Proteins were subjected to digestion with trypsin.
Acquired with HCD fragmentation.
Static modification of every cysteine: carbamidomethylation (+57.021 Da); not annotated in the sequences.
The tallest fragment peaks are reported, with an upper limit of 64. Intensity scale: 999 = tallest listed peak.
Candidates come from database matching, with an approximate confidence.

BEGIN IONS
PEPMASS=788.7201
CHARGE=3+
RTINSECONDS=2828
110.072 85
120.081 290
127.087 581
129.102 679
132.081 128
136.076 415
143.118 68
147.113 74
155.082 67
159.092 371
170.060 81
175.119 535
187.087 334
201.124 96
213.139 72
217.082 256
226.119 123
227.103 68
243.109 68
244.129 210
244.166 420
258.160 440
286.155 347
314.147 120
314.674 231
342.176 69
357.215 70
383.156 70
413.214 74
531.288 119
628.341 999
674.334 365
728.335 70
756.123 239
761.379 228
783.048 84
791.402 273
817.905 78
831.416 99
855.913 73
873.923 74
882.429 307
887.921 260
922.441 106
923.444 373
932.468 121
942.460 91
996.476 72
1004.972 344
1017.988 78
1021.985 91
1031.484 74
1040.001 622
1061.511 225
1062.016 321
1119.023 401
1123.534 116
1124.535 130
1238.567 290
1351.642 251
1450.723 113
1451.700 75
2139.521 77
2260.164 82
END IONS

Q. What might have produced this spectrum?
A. {"VWSEVNQAVLDYENRESTPK": "almost certain, 98%"}

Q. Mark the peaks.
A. y1-H2O at 129.102, imm Y at 136.076, y1 at 147.113, imm W at 159.092, y2 at 244.166, a2 at 258.160, b2 at 286.155, internal-NQA at 314.147, internal-VNQ at 342.176, internal-VNQA at 413.214, y13²⁺ at 761.379, precursor-NH3³⁺ at 783.048, y15-NH3²⁺ at 873.923, y15²⁺ at 882.429, y16-NH3²⁺ at 923.444, y8-H2O at 942.460, y17²⁺ at 996.476, y18-NH3²⁺ at 1031.484, y18²⁺ at 1040.001, y9 at 1123.534, y19-NH3²⁺ at 1124.535, y10 at 1238.567, y11 at 1351.642, y12 at 1450.723